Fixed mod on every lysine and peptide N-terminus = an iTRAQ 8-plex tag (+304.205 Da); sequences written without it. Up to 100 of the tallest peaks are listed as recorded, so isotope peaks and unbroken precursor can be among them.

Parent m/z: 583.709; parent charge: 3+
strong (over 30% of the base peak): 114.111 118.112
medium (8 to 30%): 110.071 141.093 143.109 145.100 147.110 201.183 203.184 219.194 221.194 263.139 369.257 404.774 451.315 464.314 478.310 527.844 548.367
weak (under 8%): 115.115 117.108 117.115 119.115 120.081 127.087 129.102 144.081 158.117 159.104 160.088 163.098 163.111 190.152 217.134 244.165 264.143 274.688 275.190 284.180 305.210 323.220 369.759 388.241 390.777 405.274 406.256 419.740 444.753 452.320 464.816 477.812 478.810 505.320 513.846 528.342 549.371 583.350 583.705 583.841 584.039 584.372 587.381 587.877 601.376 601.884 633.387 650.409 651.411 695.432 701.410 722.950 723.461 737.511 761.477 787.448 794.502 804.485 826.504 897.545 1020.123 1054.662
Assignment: KAFVFPK
Confidence in the match: secure
Formula: C64[13C]21H137N18[15N]3O17 | Monoisotopic mass: 1748.1117 Da | Intensity explained: 57% | Bond coverage: 6 of 6 | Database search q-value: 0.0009 | Neutral mass: 1748.105 Da
Fragment matches: reporter at 114.111, reporter at 115.115, reporter at 117.108, reporter at 117.115, reporter at 118.112, reporter at 119.115, y2++ at 274.688, y2++ 13C at 275.190, cleaved tag at 305.210, b1++ at 369.257, b1++ 13C at 369.759, b2++ at 404.774, b2++ 13C at 405.274, y1 at 451.315, y1 13C at 452.320, b3++ at 478.310, b3++ 13C at 478.810, b4++ at 527.844, b4++ 13C at 528.342, y2 at 548.367, y2 13C at 549.371, precursor+++ at 583.705, precursor+++ 13C at 584.039, precursor+++ 13C2 at 584.372, b5++ at 601.376, y3 at 695.432, b1 at 737.511, y4 at 794.502

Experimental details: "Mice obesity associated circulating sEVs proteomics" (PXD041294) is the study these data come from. The study asks how obesity changes the protein cargo of circulating small extracellular vesicles (sEVs) and how this affects breast cancer. Plasma sEVs from C57BL/6 mice fed a high fat diet or a matched control diet (4 female and 4 male each) were profiled by iTRAQ 8-plex quantitative proteomics, with all groups pooled into one labelled mixture. Cleavage enzyme: trypsin. The data come from Q Exactive.